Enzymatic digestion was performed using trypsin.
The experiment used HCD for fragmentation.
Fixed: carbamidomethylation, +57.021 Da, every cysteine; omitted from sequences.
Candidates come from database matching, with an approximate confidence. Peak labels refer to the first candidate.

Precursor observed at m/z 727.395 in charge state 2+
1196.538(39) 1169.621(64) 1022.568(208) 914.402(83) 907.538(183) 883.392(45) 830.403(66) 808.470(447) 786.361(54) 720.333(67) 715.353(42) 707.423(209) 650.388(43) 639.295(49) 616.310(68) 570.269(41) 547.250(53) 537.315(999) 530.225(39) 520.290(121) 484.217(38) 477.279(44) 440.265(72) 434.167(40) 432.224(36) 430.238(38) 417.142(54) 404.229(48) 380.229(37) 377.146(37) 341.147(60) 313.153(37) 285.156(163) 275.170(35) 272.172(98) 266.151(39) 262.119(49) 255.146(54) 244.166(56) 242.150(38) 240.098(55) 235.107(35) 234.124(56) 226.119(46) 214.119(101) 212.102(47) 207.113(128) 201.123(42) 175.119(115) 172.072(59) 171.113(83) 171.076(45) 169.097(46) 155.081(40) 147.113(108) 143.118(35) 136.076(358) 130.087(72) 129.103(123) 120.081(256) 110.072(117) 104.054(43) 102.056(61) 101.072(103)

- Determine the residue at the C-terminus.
  The residue is arginine (R).

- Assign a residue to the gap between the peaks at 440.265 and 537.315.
  Gap of 97.050 observed, consistent with residue mass 97.053 for proline (P).

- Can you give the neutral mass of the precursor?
  The neutral mass is 1452.775 Da, from (m/z − 1.00728) × 2.

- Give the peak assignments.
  [(175.119, "y1"), (272.172, "y2"), (440.265, "y4"), (537.315, "y5"), (707.423, "y7"), (808.470, "y8"), (907.538, "y9"), (1022.568, "y10"), (171.113, "b2"), (285.156, "b3"), (432.224, "b4"), (547.250, "b5"), (255.146, "y2-NH3"), (520.290, "y5-NH3"), (530.225, "b5-NH3"), (143.118, "a2"), (404.229, "a4"), (169.097, "internal PA"), (172.072, "internal GN"), (201.123, "internal VT"), (234.124, "internal NF-CO"), (262.119, "internal NF"), (266.151, "internal PPA"), (377.146, "internal NFD"), (434.167, "internal GNFD"), (120.081, "F immonium")]

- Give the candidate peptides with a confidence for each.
  * LGNFDVTGIPPAPR: 0.99